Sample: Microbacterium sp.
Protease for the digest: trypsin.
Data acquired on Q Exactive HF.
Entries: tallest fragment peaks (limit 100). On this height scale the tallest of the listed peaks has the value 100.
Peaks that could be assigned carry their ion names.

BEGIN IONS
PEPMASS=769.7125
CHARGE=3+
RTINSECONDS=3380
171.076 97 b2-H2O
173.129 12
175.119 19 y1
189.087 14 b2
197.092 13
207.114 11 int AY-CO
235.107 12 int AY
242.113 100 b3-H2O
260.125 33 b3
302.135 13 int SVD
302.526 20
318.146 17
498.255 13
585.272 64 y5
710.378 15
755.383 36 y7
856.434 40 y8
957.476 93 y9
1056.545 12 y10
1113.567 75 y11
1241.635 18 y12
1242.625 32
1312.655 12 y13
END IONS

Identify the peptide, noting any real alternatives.
STAYTVSVDAAQGVTTGISAHDR, 99%